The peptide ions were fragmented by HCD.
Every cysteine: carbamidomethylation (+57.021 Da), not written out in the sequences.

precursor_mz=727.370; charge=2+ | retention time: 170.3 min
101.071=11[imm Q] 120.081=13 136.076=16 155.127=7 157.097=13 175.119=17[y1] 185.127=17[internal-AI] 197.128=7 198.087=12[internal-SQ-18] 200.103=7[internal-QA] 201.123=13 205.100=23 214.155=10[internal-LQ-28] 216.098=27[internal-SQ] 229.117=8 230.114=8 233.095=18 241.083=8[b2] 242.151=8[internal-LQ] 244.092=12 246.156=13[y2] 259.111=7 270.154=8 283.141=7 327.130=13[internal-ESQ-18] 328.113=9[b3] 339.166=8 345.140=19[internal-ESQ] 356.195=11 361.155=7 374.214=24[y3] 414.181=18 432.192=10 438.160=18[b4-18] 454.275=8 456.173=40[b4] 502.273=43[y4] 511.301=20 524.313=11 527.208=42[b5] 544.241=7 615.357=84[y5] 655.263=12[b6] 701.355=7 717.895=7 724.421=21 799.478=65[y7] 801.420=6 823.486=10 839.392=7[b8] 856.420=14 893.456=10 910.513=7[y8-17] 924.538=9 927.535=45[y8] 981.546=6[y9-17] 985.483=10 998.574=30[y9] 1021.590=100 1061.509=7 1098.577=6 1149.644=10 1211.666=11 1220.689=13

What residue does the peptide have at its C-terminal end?
Arginine, R.

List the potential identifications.
  [Gln->pyro-Glu]-QESQAQAILQQAR (confidence 99%)

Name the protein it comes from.
Collagen alpha-1(V) chain (COL5A1, P20908), residues 542 to 554.